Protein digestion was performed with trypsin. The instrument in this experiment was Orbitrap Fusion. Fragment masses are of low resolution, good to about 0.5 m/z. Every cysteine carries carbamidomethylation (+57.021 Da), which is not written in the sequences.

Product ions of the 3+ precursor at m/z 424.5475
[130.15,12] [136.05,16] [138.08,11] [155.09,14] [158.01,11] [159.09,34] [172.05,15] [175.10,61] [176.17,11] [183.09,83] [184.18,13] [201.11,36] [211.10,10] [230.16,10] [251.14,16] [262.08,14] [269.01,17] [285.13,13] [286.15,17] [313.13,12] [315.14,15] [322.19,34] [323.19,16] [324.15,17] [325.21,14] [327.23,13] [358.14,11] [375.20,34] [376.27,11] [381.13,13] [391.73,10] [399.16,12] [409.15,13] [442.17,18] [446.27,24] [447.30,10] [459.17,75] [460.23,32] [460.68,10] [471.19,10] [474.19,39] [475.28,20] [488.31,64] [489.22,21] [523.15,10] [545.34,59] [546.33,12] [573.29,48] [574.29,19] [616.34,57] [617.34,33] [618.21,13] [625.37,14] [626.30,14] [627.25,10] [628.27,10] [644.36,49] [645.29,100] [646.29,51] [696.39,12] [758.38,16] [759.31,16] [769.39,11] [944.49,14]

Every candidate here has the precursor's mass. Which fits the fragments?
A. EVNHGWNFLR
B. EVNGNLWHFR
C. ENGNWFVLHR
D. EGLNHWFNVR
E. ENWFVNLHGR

EVNGNLWHFR, candidate B. Matching the b and y ions to the spectrum gives 2 for A, 9 for B, 1 for C, 2 for D and 1 for E.

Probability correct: 0.99
Fragment ions:
imm. W: 159.09
y1: 175.10
a2: 201.11
b2-H2O: 211.10
y3^2: 230.16
a3: 315.14
y2: 322.19
y3-NH3: 442.17
y3: 459.17
y3 13C: 460.23
y4: 645.29
y4 13C: 646.29
y5: 758.38